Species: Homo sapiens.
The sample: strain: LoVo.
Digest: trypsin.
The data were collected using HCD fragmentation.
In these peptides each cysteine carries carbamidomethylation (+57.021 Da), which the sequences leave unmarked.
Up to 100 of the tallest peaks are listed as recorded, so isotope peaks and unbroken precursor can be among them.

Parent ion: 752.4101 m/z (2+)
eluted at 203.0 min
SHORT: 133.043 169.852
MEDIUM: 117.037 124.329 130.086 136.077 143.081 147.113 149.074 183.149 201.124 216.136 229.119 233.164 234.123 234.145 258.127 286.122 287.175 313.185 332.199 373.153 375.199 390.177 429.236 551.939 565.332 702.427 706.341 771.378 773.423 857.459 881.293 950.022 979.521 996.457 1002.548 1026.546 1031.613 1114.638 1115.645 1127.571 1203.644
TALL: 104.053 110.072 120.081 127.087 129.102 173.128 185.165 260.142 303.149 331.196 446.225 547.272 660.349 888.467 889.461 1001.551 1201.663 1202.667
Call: [Carbamyl]-MKSLLDILTDPSK
Conf.: very high
Mass error: +2.8 ppm; Taxon: Homo sapiens; Observed mass: 1502.806 Da; Residues whose order the peaks leave open: M1-K2, D6-I7
Peaks accounted for:
104.053 imm(M)
129.102 y(1)-H2O+
130.086 y(1)-NH3+
147.113 y(1)+
173.128 internal SL-CO
201.124 internal SL
216.136 y(2)-H2O+
229.119 internal LD
234.145 y(2)+
286.122 b(2)-NH3+
303.149 b(2)+
313.185 y(3)-H2O+
331.196 y(3)+
332.199 y(3)+ 13C
373.153 b(3)-NH3+
390.177 b(3)+
429.236 internal SLLD
446.225 y(4)+
547.272 y(5)+
660.349 y(6)+
888.467 y(8)+
1001.551 y(9)+
1002.548 y(9)+ 13C
1114.638 y(10)+
1115.645 y(10)+ 13C
1201.663 y(11)+
1202.667 y(11)+ 13C